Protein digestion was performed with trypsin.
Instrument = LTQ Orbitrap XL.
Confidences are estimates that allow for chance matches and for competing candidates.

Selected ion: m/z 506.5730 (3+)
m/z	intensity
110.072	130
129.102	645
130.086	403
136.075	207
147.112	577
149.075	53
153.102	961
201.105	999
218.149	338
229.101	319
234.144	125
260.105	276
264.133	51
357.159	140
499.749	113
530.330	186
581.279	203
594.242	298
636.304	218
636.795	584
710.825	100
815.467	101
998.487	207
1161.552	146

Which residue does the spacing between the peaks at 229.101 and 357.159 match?
Here the gap is 128.058, a match for glutamine (Q) with its residue mass of 128.059.

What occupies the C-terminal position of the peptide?
Lysine, written K.

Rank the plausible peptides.
* PMQYSEDHAQIAK (confidence 0.99)

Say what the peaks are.
110.072 is imm. H; 129.102 is y(1)-H2O; 130.086 is y(1)-NH3; 136.075 is imm. Y; 147.112 is y(1); 201.105 is a(2); 218.149 is y(2); 229.101 is b(2); 260.105 is internal MQ; 357.159 is b(3); 499.749 is y(9)++; 530.330 is y(5); 581.279 is y(10)++; 594.242 is b(10)++; 636.304 is y(11)-H2O++; 636.795 is y(11)-NH3++; 710.825 is y(12)++; 998.487 is y(9); 1161.552 is y(10)

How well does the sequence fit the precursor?
Theoretical m/z = 506.5733, thus error = -0.6 ppm.

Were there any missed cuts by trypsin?
No missed cleavages.